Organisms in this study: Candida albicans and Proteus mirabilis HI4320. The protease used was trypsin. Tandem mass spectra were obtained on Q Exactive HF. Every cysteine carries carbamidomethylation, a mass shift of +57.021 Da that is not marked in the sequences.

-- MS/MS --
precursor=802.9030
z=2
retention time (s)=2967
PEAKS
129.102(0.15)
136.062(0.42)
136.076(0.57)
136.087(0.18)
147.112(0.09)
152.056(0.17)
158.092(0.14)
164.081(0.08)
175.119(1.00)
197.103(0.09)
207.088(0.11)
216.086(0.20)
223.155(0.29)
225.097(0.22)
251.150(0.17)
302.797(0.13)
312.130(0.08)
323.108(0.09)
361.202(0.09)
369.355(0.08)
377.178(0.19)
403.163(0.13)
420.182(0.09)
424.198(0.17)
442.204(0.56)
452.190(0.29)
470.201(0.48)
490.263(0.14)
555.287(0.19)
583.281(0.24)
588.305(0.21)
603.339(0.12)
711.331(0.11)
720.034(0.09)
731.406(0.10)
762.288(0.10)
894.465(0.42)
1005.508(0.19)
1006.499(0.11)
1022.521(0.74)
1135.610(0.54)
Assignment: ASSSHIQYQLLSDR (0.99)
Formula: C68H109N21O24 | Explained intensity: 73% | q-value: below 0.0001 | Organism: Proteus mirabilis | Observed mass: 1603.791 Da | Stretches of unproven order: A1-H5, S12-D13
Peaks accounted for: 136.076: immonium Y, 158.092: y(1)-17, 175.119: y(1), 197.103: internal SH-28, 207.088: internal SH-18, 223.155: internal HI-28, 225.097: internal SH, 251.150: internal HI, 312.130: internal SSH, 377.178: y(3), 442.204: a(5), 452.190: b(5)-18, 470.201: b(5), 490.263: y(4), 555.287: a(6), 583.281: b(6), 603.339: y(5), 711.331: b(7), 731.406: y(6), 894.465: y(7), 1005.508: y(8)-17, 1022.521: y(8), 1135.610: y(9)